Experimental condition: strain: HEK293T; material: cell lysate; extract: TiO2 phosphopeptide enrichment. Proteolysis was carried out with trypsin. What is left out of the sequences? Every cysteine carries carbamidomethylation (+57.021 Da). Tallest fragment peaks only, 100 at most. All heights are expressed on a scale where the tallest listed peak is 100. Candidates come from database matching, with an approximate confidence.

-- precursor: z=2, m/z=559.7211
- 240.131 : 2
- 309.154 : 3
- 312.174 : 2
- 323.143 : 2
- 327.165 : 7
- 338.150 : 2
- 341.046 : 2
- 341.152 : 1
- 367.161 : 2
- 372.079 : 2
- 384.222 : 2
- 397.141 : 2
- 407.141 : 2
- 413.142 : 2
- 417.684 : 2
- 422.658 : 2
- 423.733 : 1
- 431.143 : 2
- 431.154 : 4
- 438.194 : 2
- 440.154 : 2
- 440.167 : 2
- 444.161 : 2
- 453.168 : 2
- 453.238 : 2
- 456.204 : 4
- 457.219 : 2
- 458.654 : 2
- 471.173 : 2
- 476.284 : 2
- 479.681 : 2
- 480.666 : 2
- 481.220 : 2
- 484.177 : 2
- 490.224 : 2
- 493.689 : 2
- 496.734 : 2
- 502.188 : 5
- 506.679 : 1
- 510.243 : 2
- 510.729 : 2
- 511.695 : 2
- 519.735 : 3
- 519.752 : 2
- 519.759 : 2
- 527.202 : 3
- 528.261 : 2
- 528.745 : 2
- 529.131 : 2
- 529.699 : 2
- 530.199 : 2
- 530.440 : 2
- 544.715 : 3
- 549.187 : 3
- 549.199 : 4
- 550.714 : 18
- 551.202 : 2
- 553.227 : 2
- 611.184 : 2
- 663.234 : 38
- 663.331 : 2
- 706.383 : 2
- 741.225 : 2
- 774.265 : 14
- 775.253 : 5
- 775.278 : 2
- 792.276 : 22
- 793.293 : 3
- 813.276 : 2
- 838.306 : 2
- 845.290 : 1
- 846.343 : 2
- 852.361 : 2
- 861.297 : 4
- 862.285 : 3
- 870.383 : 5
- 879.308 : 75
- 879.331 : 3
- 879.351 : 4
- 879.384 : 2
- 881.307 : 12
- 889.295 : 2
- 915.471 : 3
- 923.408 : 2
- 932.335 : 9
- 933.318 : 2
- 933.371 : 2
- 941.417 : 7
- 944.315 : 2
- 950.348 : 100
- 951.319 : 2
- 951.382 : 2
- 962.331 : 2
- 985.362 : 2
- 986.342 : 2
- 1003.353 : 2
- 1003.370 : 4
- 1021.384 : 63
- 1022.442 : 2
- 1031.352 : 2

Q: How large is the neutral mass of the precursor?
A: That works out to 1117.428 Da: (m/z − 1.00728) × 2.

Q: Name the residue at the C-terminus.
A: Arginine, i.e. R.

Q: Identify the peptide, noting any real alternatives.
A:
- PAASENY[Phospho]MR: confident, 99%

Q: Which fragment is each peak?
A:
y3: 549.187
y4: 663.234
y5: 792.276
y6: 879.308
y6^2+: 440.154
y7: 950.348
y8: 1021.384
b3: 240.131
b4: 327.165
b5: 456.204
b7: 813.276
b8: 944.315
y5-18: 774.265
y5-17: 775.253
y6-18: 861.297
y6-17: 862.285
y6-18^2+: 431.154
y7-18: 932.335
y7-17: 933.318
y8-18: 1003.370
y8-18^2+: 502.188
b4-18: 309.154
b5-18: 438.194
b6-17: 553.227
precursor-98^2+: 510.729
precursor-18^2+: 550.714
precursor-17^2+: 551.202

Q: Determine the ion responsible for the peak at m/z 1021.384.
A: What appears at m/z 1021.384 is y8, namely the last 8 residues (AASENYMR), charge 1+.

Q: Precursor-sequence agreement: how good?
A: Error +1.1 ppm vs. calculated m/z 559.7205.